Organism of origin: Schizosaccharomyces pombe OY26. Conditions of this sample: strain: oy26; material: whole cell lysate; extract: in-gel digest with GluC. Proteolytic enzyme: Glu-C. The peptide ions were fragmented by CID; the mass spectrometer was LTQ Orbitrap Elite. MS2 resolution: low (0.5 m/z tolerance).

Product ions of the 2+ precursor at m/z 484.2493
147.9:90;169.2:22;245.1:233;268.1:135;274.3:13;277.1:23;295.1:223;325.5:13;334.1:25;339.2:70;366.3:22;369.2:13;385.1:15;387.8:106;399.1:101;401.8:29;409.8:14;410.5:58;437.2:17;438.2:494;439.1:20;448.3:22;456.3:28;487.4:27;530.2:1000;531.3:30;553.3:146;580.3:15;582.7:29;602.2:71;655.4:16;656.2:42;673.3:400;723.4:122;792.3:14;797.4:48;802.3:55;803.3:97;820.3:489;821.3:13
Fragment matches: 530.2 y5; 438.2 b5; 820.3 b9; 245.1 y2; 268.1 b3; 723.4 b8; 147.9 y1; 339.2 b4; 802.3 b9-18; 797.4 y8; 531.3 y5 isotope; 439.1 b5 isotope; 821.3 b9 isotope
Interpretation: AVPAVPGMPE
Estimated confidence: very strong, 99%
Modifications: none
Formula: C43H70N10O13S
Monoisotopic mass: 966.4845 Da
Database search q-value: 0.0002
Protein match: Polyadenylate-binding protein, cytoplasmic and nuclear (pab1, P31209)